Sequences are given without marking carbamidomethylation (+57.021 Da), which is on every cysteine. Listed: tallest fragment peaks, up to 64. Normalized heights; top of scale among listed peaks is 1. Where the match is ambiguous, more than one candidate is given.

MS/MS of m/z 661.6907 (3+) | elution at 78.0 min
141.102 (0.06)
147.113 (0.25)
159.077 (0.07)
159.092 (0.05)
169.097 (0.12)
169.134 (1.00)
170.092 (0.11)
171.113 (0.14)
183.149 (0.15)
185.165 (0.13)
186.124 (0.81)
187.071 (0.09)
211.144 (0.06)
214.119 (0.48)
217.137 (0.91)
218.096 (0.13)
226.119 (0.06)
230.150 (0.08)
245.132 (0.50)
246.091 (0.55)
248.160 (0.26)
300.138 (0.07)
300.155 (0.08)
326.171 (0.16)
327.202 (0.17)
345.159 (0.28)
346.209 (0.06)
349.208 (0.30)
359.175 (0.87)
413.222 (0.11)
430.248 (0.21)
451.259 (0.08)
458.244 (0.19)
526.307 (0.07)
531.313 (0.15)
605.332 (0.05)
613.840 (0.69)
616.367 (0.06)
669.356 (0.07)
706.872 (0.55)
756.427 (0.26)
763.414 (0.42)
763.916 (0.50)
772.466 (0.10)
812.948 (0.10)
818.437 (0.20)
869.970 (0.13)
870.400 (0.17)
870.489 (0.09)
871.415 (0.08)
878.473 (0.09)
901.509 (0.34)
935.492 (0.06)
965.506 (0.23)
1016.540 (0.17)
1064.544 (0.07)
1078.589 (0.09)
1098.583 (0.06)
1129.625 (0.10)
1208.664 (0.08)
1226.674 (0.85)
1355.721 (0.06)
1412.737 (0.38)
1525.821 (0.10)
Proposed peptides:
* IMNVIGEPIDERGPITTK (99%)
Modified residues: none; Chemical formula: C86H147N23O28S; Monoisotopic mass: 1982.0507 Da; Measured neutral mass: 1982.050 Da; Order not fixed by the main ion series: G13-I15
Fragment annotation:
| m/z | ion |
|---|---|
| 147.113 | y(1) |
| 248.160 | y(2) |
| 349.208 | y(3) |
| 616.367 | y(6) |
| 772.466 | y(7) |
| 901.509 | y(8) |
| 451.259 | y(8)^2 |
| 1016.540 | y(9) |
| 1129.625 | y(10) |
| 1226.674 | y(11) |
| 613.840 | y(11)^2 |
| 1355.721 | y(12) |
| 1412.737 | y(13) |
| 706.872 | y(13)^2 |
| 1525.821 | y(14) |
| 763.414 | y(14)^2 |
| 812.948 | y(15)^2 |
| 869.970 | y(16)^2 |
| 935.492 | y(17)^2 |
| 245.132 | b(2) |
| 359.175 | b(3) |
| 458.244 | b(4) |
| 230.150 | y(2)-H2O |
| 1208.664 | y(11)-H2O |
| 605.332 | y(11)-NH3^2 |
| 669.356 | y(12)-H2O^2 |
| 1064.544 | b(10)-H2O |
| 217.137 | a(2) |
| 430.248 | a(4) |
| 159.077 | int(GE-CO) |
| 171.113 | int(IG) |
| 183.149 | int(PI-CO) |
| 186.124 | int(NV-CO) |
| 187.071 | int(GE) |
| 211.144 | int(PI) |
| 214.119 | int(NV) |
| 300.155 | int(IGE) |
| 326.171 | int(PID) |
| 327.202 | int(NVI) |
| 345.159 | int(MNV) |
| 763.916 | y(14)^2 M+1 |
Probably co-isolated: NMLFSGTNIAAGK, charge 2, m/z 662.34; its peaks: b(2) 246.091, y(4) 346.209, y(9) 818.437, y(10) 965.506, y(11) 1078.589

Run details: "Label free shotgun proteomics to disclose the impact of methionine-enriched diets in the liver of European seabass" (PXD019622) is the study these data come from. Species of origin: Dicentrarchus labrax. The sample: material: liver; time: 85 days of feeding. The proteins were cleaved with trypsin. Spectra were acquired on Q Exactive.